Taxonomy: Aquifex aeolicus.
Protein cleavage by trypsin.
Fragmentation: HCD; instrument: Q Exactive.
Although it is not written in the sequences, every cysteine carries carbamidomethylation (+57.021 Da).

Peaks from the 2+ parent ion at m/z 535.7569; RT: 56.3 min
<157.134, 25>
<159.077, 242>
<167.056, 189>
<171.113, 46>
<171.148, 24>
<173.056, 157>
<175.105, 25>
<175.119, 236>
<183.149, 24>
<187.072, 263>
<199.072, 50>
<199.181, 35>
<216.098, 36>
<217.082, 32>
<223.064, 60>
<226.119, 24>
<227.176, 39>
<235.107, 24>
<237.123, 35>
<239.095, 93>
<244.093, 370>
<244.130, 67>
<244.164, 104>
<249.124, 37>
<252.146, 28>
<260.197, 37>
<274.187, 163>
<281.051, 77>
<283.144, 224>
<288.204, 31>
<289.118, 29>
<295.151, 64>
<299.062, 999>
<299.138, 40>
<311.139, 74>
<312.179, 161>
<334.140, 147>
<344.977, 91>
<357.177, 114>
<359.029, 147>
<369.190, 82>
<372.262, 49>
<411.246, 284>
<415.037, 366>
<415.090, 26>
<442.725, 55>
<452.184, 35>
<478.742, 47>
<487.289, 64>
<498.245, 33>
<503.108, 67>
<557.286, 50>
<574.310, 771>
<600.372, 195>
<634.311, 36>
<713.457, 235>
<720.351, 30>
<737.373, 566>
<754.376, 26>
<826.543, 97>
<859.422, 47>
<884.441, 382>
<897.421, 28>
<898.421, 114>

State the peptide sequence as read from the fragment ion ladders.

Precursor at m/z 535.7569 and 2+, hence neutral mass 1069.499 Da.

y series (read from the C-terminus; start 19.018, water plus a proton):
y1 175.119: +156.101 = R
y2 312.179: +137.060 = H
y3 411.246: +99.067 = V
y4 574.310: +163.064 = Y
y5 737.373: +163.063 = Y
y6 884.441: +147.068 = F
Step from the final y ion to the whole peptide (MH+): 186.07 = perhaps W, or A + D, or E + G (order unknown)

Reading from the N-terminal end, the b series starts at a proton (1.007):
b ion 187.072: +186.065 = perhaps W, or A + D, or E + G (order unknown)
b ion 334.140: +147.068 = F

That gives [186.065]FYYVHR; these steps do not settle the rest.

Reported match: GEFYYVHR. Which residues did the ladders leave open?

GE accounts for the 186.065 gap (calc. 186.064).
Peptide mass: 1069.498 Da (calculated).

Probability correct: 0.99
Identified fragments:
a2	159.077
y1	175.119
b2	187.072
internal-FY-CO	283.144
y2-NH3	295.151
internal-FY	311.139
y2	312.179
b3	334.140
y5++	369.190
y3	411.246
y6++	442.725
y7-H2O++	498.245
y4-NH3	557.286
y4	574.310
y5-NH3	720.351
y5	737.373
y6	884.441